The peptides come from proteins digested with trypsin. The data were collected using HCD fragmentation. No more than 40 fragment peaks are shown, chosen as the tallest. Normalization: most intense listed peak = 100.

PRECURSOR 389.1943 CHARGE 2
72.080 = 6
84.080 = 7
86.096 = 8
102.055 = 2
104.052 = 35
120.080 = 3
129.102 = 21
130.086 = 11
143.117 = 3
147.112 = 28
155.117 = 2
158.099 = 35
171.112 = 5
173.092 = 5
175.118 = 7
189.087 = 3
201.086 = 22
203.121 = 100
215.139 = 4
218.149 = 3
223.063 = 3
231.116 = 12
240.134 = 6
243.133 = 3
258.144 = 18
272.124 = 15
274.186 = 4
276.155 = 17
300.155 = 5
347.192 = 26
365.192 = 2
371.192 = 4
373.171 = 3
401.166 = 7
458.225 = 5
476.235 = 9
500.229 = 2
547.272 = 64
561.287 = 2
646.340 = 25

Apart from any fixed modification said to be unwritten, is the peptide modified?
No.

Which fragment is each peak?
mz,ion
72.080,immonium V
84.080,immonium K-NH3
102.055,immonium E
104.052,immonium M
129.102,y1-H2O+
130.086,y1-NH3+
143.117,VA-CO internal
147.112,y1+
171.112,VA internal
173.092,AE-CO internal
201.086,AE internal
203.121,a2+
231.116,b2+
258.144,y2-H2O+
272.124,AEA internal
276.155,y2+
300.155,VAE internal
347.192,y3+
371.192,VAEA internal
401.166,AEAE internal
458.225,y4-H2O+
476.235,y4+
547.272,y5+
646.340,y6+

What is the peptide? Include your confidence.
{"MVAEAEK": 0.99}

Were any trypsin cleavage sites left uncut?
No, none.

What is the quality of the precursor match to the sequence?
With a calculated m/z of 389.1942, the error comes to +0.3 ppm.